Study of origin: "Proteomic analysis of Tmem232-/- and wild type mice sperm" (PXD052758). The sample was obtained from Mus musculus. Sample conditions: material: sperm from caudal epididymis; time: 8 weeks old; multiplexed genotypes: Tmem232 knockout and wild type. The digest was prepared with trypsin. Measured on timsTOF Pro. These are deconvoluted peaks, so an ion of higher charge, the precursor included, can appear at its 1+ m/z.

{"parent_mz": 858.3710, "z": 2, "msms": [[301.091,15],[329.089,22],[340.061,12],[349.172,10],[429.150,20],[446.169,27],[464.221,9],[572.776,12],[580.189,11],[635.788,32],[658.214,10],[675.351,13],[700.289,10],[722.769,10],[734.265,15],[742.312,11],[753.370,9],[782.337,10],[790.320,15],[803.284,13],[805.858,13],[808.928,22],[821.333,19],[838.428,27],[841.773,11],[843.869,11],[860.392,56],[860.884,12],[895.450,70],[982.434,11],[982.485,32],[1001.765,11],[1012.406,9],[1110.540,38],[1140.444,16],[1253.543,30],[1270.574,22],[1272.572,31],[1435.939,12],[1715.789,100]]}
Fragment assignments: 349.172 [y3 +SDK], 838.428 [y7], 895.450 [y8 +G], 982.485 [y9 +S], 1110.540 [y10 +Q], 1270.574 [y11 +C[+57.0215]], 635.788 [y11^2+], 446.169 [b4], 734.265 [b6 +C[+57.0215]Q], 1140.444 [b10], 1253.543 [b11 +L], 329.089 [b3-18], 803.284 [b7-18]
Top hit: EGC[+57.0215]VC[+57.0215]QSGYVLNSDK, 99%
Formula: C69H110N20O27S2; Monoisotopic mass: 1714.7291 Da; Cleavages seen: 8 of 14; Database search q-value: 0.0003; Observed mass: 1714.727 Da; Order not shown by the fragments: E1-V4, Y9-V10, S13-K15